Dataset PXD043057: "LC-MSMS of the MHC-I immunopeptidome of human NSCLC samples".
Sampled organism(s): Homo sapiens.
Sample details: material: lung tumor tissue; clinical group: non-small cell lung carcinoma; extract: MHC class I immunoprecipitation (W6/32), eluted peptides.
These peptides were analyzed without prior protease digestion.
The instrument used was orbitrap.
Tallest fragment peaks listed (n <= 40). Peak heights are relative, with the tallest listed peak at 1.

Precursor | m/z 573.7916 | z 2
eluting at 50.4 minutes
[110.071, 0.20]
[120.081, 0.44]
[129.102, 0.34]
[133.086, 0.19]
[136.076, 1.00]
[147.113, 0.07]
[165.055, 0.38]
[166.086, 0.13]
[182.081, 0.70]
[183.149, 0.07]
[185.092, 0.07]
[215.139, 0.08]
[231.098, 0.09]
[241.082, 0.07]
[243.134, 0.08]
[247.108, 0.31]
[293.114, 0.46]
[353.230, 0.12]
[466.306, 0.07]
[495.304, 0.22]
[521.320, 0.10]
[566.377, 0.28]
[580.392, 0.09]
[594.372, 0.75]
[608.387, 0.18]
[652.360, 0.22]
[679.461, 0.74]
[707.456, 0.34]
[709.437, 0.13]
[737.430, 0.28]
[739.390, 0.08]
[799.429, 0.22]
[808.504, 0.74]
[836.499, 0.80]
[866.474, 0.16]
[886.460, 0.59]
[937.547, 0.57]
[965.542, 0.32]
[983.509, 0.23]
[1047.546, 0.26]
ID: YPSFMAKRF (prob. 99%)
PTMs: none
Chemical formula: C55H79N13O12S
Precursor mass error: -0.5 ppm
Protein: Protein AATF (AATF, Q9NY61)
Precursor neutral mass: 1145.569 Da
Residues the ladder does not order: A6-R8
Identified fragments: 136.08 imm(Y), 886.46 y7, 120.08 imm(F), 983.51 y8, 799.43 y6, 652.36 y5, 166.09 y1, 521.32 y4
Another precursor seems to contribute: VPRIQLEEY (2+), giving 182.08 y1, 353.23 b3, 594.37 b5, 707.46 b6, 836.50 b7, 965.54 b8, 1047.55 y8